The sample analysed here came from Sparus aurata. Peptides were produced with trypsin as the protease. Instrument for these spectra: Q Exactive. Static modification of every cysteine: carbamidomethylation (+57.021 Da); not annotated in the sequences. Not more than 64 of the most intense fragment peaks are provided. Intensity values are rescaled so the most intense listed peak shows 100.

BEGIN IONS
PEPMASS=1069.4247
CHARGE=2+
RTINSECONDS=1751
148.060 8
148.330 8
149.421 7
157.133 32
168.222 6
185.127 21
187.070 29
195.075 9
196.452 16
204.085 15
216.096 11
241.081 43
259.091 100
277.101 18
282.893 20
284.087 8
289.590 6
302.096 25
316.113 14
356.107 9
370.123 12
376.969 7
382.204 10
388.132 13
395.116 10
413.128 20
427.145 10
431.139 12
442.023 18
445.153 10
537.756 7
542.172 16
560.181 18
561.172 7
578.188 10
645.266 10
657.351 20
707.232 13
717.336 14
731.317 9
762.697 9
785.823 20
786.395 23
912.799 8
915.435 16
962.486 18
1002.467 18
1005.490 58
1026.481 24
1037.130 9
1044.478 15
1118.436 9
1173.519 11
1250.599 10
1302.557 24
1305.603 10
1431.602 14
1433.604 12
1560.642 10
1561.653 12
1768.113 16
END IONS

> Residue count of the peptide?
Residues: 18.

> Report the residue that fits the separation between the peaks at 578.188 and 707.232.
Between the peaks lies a gap of 129.044, matching glutamate (E), for which the residue mass is 129.043.

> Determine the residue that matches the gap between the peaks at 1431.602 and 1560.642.
They sit 129.040 apart, and that matches glutamate (E) (residue mass 129.043).

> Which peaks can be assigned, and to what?
148.06 [y1] | 277.10 [y2] | 578.19 [y5] | 707.23 [y6] | 185.13 [b2] | 657.35 [b6] | 786.40 [b7] | 915.44 [b8] | 1044.48 [b9] | 1173.52 [b10] | 1302.56 [b11] | 1431.60 [b12] | 1560.64 [b13] | 259.09 [y2-H2O] | 388.13 [y3-H2O] | 445.15 [y4-H2O] | 560.18 [y5-H2O] | 382.20 [b4-H2O] | 157.13 [a2] | 187.07 [int(GE)] | 216.10 [int(SQ)] | 284.09 [int(EDG-H2O)] | 302.10 [int(EDG)] | 316.11 [int(GEE)] | 431.14 [int(EEDG)] | 1561.65 [b13 isotope]

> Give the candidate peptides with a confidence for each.
AISQKEEEEEEEEDGEEE
Certainty: 0.99

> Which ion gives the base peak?
The ion observed at m/z 259.091 is y2-H2O. It represents the last 2 residues (EE), charge 1+ after loss of water.